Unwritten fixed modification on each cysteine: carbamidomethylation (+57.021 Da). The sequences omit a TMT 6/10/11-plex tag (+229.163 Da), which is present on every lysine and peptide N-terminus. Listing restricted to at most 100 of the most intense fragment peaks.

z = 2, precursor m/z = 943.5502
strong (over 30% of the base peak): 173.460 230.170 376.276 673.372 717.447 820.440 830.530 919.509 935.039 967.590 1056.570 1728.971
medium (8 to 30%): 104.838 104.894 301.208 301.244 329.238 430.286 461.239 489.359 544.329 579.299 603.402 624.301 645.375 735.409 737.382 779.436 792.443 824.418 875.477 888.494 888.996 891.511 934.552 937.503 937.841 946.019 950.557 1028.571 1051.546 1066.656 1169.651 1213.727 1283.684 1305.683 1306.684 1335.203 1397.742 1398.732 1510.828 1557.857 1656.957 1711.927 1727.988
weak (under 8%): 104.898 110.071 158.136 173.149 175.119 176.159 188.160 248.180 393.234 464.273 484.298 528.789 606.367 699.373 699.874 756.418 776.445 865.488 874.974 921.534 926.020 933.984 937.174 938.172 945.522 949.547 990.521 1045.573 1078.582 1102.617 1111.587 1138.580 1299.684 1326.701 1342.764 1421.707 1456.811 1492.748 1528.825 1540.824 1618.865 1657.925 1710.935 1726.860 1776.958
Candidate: VTNEFVHINNLK [0.99]
Chemical formula: C80[13C]8H142N20[15N]2O23
Monoisotopic mass: 1885.0827 Da
Mass error: +1.7 ppm
Bonds covered: 11 of 11
Neutral mass: 1885.086 Da
Stretches of unproven order: none
Fragment ions:
230.170 → tag ion
967.590 → y6
820.440 → b5
717.447 → y4
935.039 → p-NH3++
919.509 → b6
376.276 → y1
1056.570 → b7
673.372 → b4
830.530 → y5
329.238 → b1
1557.857 → y11
1066.656 → y7
1169.651 → b8
301.244 → a1
1213.727 → y8
603.402 → y3
934.552 → p-H2O++
489.359 → y2
1510.828 → b11
950.557 → y6-NH3
792.443 → a5
645.375 → a4
1283.684 → b9
1397.742 → b10
430.286 → b2
544.329 → b3
891.511 → a6
779.436 → y11++
1028.571 → a7
699.874 → b10++ isotope
1342.764 → y9
1456.811 → y10
699.373 → b10++
528.789 → b7++
110.071 → immonium H
484.298 → y6++
1540.824 → y11-NH3

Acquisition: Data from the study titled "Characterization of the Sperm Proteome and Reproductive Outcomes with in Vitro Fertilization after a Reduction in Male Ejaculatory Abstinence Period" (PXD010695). organism=Homo sapiens. The sample: material: sperm from semen; clinical group: normal. Digestion enzyme: trypsin. The instrument was Orbitrap Fusion, and the fragmentation method was HCD.